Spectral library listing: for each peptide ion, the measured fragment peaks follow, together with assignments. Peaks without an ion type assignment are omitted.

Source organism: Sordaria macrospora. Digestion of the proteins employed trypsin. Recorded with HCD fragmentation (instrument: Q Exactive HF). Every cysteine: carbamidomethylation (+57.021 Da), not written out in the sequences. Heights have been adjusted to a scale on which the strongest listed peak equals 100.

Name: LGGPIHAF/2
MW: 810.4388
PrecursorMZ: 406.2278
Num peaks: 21
70.066 8 immonium P
86.097 100 immonium L/I
110.072 14 immonium H
120.081 5 immonium F
127.087 2 int GP-28
143.118 8 a2
155.083 1 int GP
166.087 4 y1
171.113 14 b2
209.104 15 int HA
212.103 3 int GGP
228.134 2 b3
237.124 2 y2
251.150 2 int IH
297.191 5 a4
325.189 1 b4
348.202 1 int PIH
356.172 3 y3-18
374.183 20 y3
641.339 1 y6
698.367 3 y7
Assignment confidence: 0.99

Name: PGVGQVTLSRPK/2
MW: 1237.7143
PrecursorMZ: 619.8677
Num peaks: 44
86.097 1 immonium L/I
101.072 2 immonium Q
127.087 12 a2
129.102 13 y1-18
147.114 2 y1
155.082 100 b2
157.098 5 int GV
186.087 8 int GQ
226.156 19 a3
244.140 2 int SR
244.166 14 y2
254.150 32 b3
283.177 8 a4
285.156 6 int VGQ
311.172 16 b4
342.177 4 int GVGQ
400.266 6 y3
411.234 2 a5
421.219 4 b5-18
422.204 9 b5-17
439.230 25 b5
458.273 4 int TLSR
487.299 18 y4
510.305 9 a6
520.291 1 b6-18
521.276 2 b6-17
538.301 11 b6
571.344 2 y11(2+)
600.383 14 y5
610.864 3 precursor-18(2+)
611.357 3 precursor-17(2+)
639.350 2 b7
684.408 4 y6-17
701.432 58 y6
783.471 4 y7-17
800.501 44 y7
911.537 4 y8-17
928.561 15 y8
967.572 1 y9-18
968.556 8 y9-17
985.581 51 y9
1084.652 8 y10
1124.636 1 y11-17
1141.668 17 y11
Assignment confidence: 0.99

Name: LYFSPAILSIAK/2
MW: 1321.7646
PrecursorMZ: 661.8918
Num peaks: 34
120.081 36 immonium F
129.102 4 y1-18
130.086 3 y1-17
136.076 100 immonium Y
141.102 2 int PA-28
147.113 5 y1
169.098 13 int PA
185.092 2 int SP
201.124 4 y2-17
207.113 2 int FS-28
218.149 4 y2
235.107 8 int FS
249.160 97 a2
256.130 3 int SPA
277.155 45 b2
282.182 14 int PAI
283.144 4 int YF-28
311.139 4 int YF
369.215 4 int SPAI
395.265 8 int PAIL
398.171 3 int YFS
403.199 3 int FSPA
418.265 16 y4
424.222 2 b3
482.298 10 int PAILS
511.254 2 b4
531.351 11 y5
644.433 8 y6
715.462 3 y7
774.425 2 b7-18
812.525 34 y8
899.557 21 y9
1028.607 2 y10-18
1046.631 23 y10
Assignment confidence: 0.99